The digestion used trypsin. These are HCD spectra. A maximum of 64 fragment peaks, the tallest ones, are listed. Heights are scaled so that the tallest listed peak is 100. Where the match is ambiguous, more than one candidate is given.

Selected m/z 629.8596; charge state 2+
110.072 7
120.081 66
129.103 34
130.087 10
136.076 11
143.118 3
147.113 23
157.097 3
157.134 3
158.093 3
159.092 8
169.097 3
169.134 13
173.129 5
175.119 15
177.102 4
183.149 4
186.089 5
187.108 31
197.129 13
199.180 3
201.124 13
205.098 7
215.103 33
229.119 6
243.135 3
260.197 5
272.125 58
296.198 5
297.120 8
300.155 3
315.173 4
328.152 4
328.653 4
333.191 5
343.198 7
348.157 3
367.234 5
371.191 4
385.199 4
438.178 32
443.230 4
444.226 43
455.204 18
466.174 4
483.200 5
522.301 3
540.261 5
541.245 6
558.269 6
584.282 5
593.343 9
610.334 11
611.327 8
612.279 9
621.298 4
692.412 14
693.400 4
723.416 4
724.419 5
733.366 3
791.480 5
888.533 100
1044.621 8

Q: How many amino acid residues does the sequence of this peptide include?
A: 12 residues.

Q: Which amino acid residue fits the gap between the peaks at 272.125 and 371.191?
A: gap=99.066; residue=valine (V); residue mass=99.068

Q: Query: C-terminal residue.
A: R, that is, arginine.

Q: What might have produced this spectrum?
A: DVGVPVVAFSLR, 99%

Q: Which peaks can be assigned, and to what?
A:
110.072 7 n/a
120.081 66 imm F
129.103 34 int. VG-CO
130.087 10 n/a
136.076 11 n/a
143.118 3 n/a
147.113 23 n/a
157.097 3 int. VG
157.134 3 n/a
158.093 3 y1-NH3
159.092 8 n/a
169.097 3 n/a
169.134 13 int. VP-CO
173.129 5 int. SL-CO
175.119 15 y1
177.102 4 n/a
183.149 4 n/a
186.089 5 n/a
187.108 31 a2
197.129 13 int. VP
199.180 3 n/a
201.124 13 int. SL
205.098 7 n/a
215.103 33 b2
229.119 6 n/a
243.135 3 n/a
260.197 5 n/a
272.125 58 b3
296.198 5 int. VPV
297.120 8 n/a
300.155 3 n/a
315.173 4 n/a
328.152 4 n/a
328.653 4 n/a
333.191 5 n/a
343.198 7 a4
348.157 3 n/a
367.234 5 int. PVVA
371.191 4 b4
385.199 4 n/a
438.178 32 n/a
443.230 4 n/a
444.226 43 n/a
455.204 18 n/a
466.174 4 n/a
483.200 5 n/a
522.301 3 y4
540.261 5 n/a
541.245 6 n/a
558.269 6 n/a
584.282 5 n/a
593.343 9 y5
610.334 11 n/a
611.327 8 n/a
612.279 9 n/a
621.298 4 n/a
692.412 14 y6
693.400 4 n/a
723.416 4 n/a
724.419 5 n/a
733.366 3 n/a
791.480 5 y7
888.533 100 y8
1044.621 8 y10

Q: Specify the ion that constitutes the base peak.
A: m/z 888.533: y8, the last 8 residues (PVVAFSLR), charge 1+.

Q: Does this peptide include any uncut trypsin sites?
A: The peptide contains none.

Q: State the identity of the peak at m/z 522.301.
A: The peak at m/z 522.301 is assigned to y4, which represents the last 4 residues (FSLR), charge 1+.

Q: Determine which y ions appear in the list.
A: y1, y4, y5, y6, y7, y8 and y10.